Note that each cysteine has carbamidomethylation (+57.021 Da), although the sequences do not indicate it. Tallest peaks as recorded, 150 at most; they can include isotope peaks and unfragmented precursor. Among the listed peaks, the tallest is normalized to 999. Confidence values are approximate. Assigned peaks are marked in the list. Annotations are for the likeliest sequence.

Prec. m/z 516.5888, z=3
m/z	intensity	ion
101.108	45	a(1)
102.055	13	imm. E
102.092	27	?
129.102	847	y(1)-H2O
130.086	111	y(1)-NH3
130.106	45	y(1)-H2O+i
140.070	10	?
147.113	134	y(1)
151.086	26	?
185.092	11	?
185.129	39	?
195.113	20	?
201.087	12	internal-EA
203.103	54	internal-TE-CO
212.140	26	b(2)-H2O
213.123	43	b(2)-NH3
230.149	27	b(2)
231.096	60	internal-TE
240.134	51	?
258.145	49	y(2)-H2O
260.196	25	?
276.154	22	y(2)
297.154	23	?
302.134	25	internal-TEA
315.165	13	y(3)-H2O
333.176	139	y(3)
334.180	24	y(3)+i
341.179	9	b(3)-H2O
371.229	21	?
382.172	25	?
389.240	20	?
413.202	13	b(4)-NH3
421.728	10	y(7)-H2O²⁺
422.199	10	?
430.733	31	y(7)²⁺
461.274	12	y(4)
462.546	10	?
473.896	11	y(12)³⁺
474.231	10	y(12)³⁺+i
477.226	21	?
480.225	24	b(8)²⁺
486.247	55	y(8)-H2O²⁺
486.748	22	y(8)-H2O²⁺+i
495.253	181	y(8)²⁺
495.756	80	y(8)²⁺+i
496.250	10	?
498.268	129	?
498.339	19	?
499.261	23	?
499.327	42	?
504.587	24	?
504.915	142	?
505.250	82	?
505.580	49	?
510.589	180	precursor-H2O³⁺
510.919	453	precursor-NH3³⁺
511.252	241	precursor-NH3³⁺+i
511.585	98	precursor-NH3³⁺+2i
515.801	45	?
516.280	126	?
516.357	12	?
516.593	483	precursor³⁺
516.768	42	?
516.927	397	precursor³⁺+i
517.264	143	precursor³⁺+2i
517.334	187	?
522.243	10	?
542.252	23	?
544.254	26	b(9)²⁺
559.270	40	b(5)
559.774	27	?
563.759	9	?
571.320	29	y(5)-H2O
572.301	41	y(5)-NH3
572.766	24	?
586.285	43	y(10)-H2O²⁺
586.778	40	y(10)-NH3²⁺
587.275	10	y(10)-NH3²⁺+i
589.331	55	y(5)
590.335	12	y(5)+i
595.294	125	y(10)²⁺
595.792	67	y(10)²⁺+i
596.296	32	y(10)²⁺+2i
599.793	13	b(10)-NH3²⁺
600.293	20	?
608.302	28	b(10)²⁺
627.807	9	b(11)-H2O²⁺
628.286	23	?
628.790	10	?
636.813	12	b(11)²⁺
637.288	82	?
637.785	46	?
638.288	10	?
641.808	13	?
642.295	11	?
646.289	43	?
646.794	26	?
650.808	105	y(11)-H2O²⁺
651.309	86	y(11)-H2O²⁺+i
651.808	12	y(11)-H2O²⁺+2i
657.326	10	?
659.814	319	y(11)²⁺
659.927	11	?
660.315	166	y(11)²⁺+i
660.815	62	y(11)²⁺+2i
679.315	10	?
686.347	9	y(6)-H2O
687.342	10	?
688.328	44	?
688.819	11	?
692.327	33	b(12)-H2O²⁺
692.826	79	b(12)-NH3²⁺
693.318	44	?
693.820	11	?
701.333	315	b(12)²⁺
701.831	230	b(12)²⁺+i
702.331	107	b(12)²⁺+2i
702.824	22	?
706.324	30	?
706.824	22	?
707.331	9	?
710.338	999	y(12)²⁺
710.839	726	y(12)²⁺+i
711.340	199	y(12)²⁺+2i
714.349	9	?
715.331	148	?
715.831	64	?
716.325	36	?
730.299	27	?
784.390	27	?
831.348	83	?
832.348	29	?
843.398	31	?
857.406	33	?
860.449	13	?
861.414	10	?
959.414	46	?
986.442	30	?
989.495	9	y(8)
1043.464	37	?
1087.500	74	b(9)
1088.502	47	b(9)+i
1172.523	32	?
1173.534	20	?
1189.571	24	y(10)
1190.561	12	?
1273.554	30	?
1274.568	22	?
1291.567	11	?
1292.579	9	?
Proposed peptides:
* KTEAEERDQKGEK (confidence 90%)
Mods: none
Elemental formula: C62H106N20O26
Monoisotopic mass: 1546.7587 Da
Protein match: Protein RRP5 homolog (PDCD11, Q14690)
Organism: Homo sapiens
Residues whose order the peaks leave open: A4-E5, R7-D8

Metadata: Sample source (organism): Homo sapiens. Sample details: material: cell line; strain: PEO4. The digest was prepared with trypsin. Fragmentation was carried out by HCD.